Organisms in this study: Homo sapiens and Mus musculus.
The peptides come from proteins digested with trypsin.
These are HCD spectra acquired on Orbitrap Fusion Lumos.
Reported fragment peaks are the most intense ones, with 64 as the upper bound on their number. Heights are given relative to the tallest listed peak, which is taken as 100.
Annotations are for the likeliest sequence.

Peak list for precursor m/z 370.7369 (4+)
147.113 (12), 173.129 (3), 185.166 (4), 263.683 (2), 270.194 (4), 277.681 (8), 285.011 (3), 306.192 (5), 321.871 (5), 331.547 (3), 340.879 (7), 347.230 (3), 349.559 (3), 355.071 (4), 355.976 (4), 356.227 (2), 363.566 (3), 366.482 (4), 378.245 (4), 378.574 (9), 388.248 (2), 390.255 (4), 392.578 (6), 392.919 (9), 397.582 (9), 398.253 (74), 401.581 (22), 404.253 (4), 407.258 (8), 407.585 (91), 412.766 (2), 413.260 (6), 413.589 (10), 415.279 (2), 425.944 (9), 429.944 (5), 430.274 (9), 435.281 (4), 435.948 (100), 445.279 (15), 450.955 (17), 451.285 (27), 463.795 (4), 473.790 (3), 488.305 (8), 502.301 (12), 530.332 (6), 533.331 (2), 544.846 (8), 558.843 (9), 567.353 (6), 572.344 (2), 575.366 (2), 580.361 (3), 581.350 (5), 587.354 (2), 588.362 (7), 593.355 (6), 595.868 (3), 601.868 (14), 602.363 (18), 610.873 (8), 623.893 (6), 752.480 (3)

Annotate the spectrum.
ion	m/z
y1	147.11
y3	347.23
y8^2+	435.28
y9^2+	463.80
b2	270.19
b3	398.25
b4^2+	277.68
b5^2+	306.19
b7^2+	404.25
b8^3+	321.87
b9^3+	340.88
b10^2+	567.35
b10^3+	378.57
b11^2+	610.87
b11^3+	407.59
b12^3+	445.28
y7-NH3^2+	378.25
y10-NH3^2+	533.33
b8-NH3^2+	473.79
b9-NH3^2+	502.30
b10-NH3^2+	558.84
b11-H2O^2+	601.87
b11-NH3^2+	602.36
p-NH3^4+	366.48

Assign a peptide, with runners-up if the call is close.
{"RIQRGPVRGISIK": "99%"}